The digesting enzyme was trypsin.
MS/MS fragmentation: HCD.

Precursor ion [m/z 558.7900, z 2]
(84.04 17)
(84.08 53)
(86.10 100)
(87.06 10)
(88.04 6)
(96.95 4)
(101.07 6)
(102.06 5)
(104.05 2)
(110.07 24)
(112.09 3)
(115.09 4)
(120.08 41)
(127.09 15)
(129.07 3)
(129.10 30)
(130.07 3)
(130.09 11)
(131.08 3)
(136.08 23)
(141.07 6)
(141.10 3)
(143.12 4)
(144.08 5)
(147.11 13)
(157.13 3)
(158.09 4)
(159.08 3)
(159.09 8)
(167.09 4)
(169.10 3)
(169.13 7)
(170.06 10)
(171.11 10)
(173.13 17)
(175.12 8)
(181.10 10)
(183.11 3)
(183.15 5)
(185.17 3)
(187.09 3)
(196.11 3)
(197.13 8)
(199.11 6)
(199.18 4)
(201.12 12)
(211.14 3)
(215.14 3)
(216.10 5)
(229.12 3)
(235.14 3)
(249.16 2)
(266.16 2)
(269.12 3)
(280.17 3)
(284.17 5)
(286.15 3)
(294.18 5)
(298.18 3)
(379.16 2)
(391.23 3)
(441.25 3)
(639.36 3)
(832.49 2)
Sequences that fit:
1. PTVYTNFFK	toss-up, 45%
2. none of these	toss-up, 55%
Measured neutral mass: 1115.565 Da
Fragment assignments: 84.08 is immonium K-NH3, 120.08 is immonium F, 129.10 is y1-H2O+, 136.08 is immonium Y, 147.11 is y1+, 130.09 is y1-NH3+, 171.11 is a2+, 87.06 is immonium N, 181.10 is b2-H2O+, 199.11 is b2+, 294.18 is y2+, 280.17 is b3-H2O+, 298.18 is b3+, 441.25 is y3+, 379.16 is int. YTN